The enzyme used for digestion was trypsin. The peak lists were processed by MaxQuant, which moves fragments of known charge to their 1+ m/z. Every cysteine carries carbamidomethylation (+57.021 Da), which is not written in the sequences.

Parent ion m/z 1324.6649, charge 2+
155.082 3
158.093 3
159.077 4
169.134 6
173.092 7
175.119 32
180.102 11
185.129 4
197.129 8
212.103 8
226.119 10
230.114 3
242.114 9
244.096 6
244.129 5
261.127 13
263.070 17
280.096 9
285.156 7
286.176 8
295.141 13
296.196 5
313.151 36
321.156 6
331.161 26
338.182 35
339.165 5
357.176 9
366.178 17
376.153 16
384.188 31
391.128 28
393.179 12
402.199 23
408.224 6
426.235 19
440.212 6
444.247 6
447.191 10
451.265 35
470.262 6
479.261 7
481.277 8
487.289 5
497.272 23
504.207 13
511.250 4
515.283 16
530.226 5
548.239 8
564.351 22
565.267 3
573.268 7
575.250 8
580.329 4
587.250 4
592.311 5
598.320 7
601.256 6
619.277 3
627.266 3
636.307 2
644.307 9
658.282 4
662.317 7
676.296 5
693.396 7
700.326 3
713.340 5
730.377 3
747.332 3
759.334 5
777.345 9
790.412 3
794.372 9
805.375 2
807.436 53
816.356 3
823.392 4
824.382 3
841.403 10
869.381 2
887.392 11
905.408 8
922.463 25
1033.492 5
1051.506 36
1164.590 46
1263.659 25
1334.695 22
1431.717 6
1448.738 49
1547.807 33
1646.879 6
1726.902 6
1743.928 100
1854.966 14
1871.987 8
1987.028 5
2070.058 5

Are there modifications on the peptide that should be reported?
Yes (oxidation on M7).

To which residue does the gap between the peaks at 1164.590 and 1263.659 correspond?
The step is 99.069; valine (V) has residue mass 99.068 and matches it.

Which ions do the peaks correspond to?
- y1, 175.119
- y2, 338.182
- y3, 451.265
- y4, 564.351
- y5, 693.396
- y6, 807.436
- y7, 922.463
- y8, 1051.506
- y9, 1164.590
- y10, 1263.659
- y11, 1334.695
- y12, 1448.738
- y13, 1547.807
- y14, 1646.879
- y15, 1743.928
- y16, 1871.987
- y17, 1987.028
- b2, 159.077
- b3, 230.114
- b4, 331.161
- b5, 402.199
- b6, 515.283
- b7, 662.317
- b8, 777.345
- b9, 905.408
- y1-NH3, 158.093
- y2-NH3, 321.156
- y6-NH3, 790.412
- y8-H2O, 1033.492
- y12-NH3, 1431.717
- y16-NH3, 1854.966
- y18-CH4SO, 2070.058
- b3-H2O, 212.103
- b4-H2O, 313.151
- b5-H2O, 384.188
- b6-H2O, 497.272
- b7-CH4SO, 598.320
- b7-H2O, 644.307
- b8-H2O, 759.334
- b9-CH4SO, 841.403
- b9-H2O, 887.392
- a6, 487.289
- int. AT-H2O, 155.082
- int. PV-CO, 169.134
- int. AT, 173.092
- int. AL, 185.129
- int. PV, 197.129
- int. QP, 226.119
- int. ATA, 244.129
- int. LM(+15.99), 261.127
- int. M(+15.99)D, 263.070
- int. VNA, 285.156
- int. TAL, 286.176
- int. PVV, 296.196
- int. NEI-H2O, 339.165
- int. NEI, 357.176
- int. LM(+15.99)D, 376.153
- int. M(+15.99)DQ, 391.128
- int. DQPV, 440.212
- int. ALM(+15.99)D, 447.191
- int. NEII, 470.262
- int. PVVNA, 481.277

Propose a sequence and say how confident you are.
#1 ASATALM(+15.99)DQPVVNAVIEDNEIIYR	secure, 99%

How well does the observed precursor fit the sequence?
Expected m/z 1324.6654; deviation -0.4 ppm.

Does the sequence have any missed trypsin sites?
Zero missed sites.

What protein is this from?
Dihydrolipoyllysine-residue succinyltransferase component of 2-oxoglutarate dehydrogenase complex, mitochondrial (LOC118278521, A0A9R0DHN7, Spodoptera frugiperda), residues 305 to 328; it is shared, with other genes numbering 1.